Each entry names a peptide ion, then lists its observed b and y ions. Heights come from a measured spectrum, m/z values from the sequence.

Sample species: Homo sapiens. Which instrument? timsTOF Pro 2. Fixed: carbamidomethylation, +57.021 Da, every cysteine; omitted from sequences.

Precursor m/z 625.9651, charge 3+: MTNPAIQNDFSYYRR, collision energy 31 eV
347.1384[31] <b3>
446.2272[39] <y6 2+>
560.7621[22] <y8 2+>
624.7914[23] <y9 2+>
681.3335[37] <y10 2+>
716.8521[34] <y11 2+>
744.3787[30] <y5>
756.3709[29] <b7>
765.3784[55] <y12 2+>
822.3999[100] <y13 2+>
872.9237[23] <y14 2+>
891.4471[34] <y6>

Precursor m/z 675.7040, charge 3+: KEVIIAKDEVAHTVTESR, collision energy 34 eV
258.1448[64] <b2>
262.1510[37] <y2>
357.2133[39] <b3>
415.2118[60] <y7 2+>
450.7303[60] <y8 2+>
470.2973[53] <b4>
513.7951[72] <b9 2+>
564.7858[65] <y10 2+>
583.3813[40] <b5>
591.3097[44] <y5>
598.8479[40] <b11 2+>
654.4185[43] <b6>
667.3774[96] <b12 2+>
686.3468[63] <y12 2+>
692.3574[48] <y6>
717.9012[49] <b13 2+>
721.8654[72] <y13 2+>
778.4073[53] <y14 2+>
782.5134[46] <b7>
817.9592[42] <b15 2+>
829.4163[45] <y7>
834.9494[44] <y15 2+>
882.4805[43] <b16 2+>
884.4836[50] <y16 2+>
897.5404[36] <b8>
900.4534[30] <y8>
949.0049[100] <y17 2+>
1026.5830[19] <b9>
1128.5643[31] <y10>
1196.6885[50] <b11>
1243.5913[10] <y11>

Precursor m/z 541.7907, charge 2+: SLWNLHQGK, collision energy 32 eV
204.1343[11] <y2>
332.1928[76] <y3>
387.2027[73] <b3>
469.2518[75] <y4>
582.3358[62] <y5>
696.3787[100] <y6>
879.4471[60] <b7>
882.4581[55] <y7>
936.4686[43] <b8>

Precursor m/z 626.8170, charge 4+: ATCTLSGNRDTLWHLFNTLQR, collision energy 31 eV
514.7855[90] <y8 2+>
517.3093[96] <y4>
631.3522[69] <y5>
714.8910[68] <y11 2+>
778.4206[58] <y6>
891.5047[100] <y7>
937.4543[81] <b16 2+>
979.5032[50] <y16 2+>
1028.5636[20] <y8>
1036.0453[88] <y17 2+>

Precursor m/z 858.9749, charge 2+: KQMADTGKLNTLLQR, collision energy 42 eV
388.2013[83] <b3>
416.2616[100] <y3>
574.2654[76] <b5>
732.3345[89] <b7>
744.4363[70] <y6>
860.4294[50] <b8>
973.5135[48] <b9>
985.6153[64] <y8>
1042.6367[51] <y9>
1143.6844[65] <y10>
1329.7485[88] <y12>

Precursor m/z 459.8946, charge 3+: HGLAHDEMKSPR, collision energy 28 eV
258.6375[48] <b5 2+>
272.1717[37] <y2>
308.1717[25] <b3>
316.1510[58] <b6 2+>
359.2037[60] <y3>
379.2088[58] <b4>
380.6723[59] <b7 2+>
431.7080[95] <y7 2+>
446.1925[71] <b8 2+>
487.2987[43] <y4>
500.2375[52] <y8 2+>
510.2400[46] <b9 2+>
516.2678[52] <b5>
535.7560[44] <y9 2+>
592.2980[35] <y10 2+>
618.3392[100] <y5>
620.8088[46] <y11 2+>
631.2947[41] <b6>
747.3818[44] <y6>
760.3373[19] <b7>
862.4088[22] <y7>
891.3777[49] <b8>
1070.5048[40] <y9>

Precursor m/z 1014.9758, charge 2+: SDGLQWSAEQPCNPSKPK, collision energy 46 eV
244.1656[90] <y2>
373.1718[62] <b4>
501.2303[34] <b5>
556.3453[100] <y5>
687.3097[71] <b6>
774.3417[31] <b7>
845.3788[39] <b8>
927.4717[50] <y8>
974.4214[72] <b9>
1055.5303[100] <y9>
1102.4800[65] <b10>
1184.5729[58] <y10>
1255.6100[90] <y11>
1342.6420[41] <y12>
1528.7213[9] <y13>
1570.6591[25] <b14>